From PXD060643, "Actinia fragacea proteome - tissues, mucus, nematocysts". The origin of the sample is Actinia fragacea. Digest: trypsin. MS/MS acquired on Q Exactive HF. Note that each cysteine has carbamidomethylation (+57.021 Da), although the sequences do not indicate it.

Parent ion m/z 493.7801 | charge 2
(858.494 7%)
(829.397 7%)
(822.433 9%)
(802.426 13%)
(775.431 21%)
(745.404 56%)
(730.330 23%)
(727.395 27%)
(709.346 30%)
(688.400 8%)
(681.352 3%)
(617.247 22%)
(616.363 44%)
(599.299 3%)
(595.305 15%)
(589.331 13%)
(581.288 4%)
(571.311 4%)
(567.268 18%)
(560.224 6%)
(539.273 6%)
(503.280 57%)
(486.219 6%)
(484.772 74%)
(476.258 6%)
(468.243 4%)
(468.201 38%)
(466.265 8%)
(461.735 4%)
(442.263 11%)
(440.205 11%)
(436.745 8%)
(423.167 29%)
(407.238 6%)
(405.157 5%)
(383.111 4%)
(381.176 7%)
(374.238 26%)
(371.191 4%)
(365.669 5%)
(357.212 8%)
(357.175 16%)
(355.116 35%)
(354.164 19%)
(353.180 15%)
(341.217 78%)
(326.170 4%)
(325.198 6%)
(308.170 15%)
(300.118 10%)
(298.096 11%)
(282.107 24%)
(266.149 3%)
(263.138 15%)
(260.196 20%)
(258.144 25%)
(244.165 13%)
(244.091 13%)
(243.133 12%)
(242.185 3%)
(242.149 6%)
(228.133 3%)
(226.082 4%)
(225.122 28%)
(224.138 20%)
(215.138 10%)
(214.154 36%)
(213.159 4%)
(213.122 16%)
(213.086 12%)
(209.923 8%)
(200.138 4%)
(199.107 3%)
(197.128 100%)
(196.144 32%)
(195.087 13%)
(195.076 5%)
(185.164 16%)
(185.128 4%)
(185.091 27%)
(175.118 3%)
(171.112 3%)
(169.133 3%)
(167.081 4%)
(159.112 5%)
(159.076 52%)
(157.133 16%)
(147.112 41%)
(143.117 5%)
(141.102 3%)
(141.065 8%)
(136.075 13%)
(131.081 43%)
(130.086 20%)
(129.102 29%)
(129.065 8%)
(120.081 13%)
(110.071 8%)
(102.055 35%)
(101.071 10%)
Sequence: QLEIENLK
Reliability: 99%
Runners-up: none found
Mods: none
Precursor mass error: +1.3 ppm
Explained intensity: 40%
Backbone bonds with an ion: 7 of 7
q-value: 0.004
Neutral mass: 985.546 Da
Termini: one end was not made by the enzyme
Stretches of unproven order: none
Assigned peaks: {"101.071": "a1", "102.055": "Imm-E", "129.102": "y1-H2O", "130.086": "y1-NH3", "147.112": "y1", "214.154": "a2", "224.138": "b2-H2O", "225.122": "b2-NH3", "242.149": "b2", "242.185": "y2-H2O", "260.196": "y2", "353.180": "b3-H2O", "354.164": "b3-NH3", "357.175": "internal-IEN", "357.212": "y3-NH3", "371.191": "b3", "374.238": "y3", "466.265": "b4-H2O", "484.772": "prec-H2O^2", "486.219": "internal-EIEN", "503.280": "y4", "595.305": "b5-H2O", "616.363": "y5", "709.346": "b6-H2O", "727.395": "y6-H2O", "745.404": "y6", "822.433": "b7-H2O", "858.494": "y7"}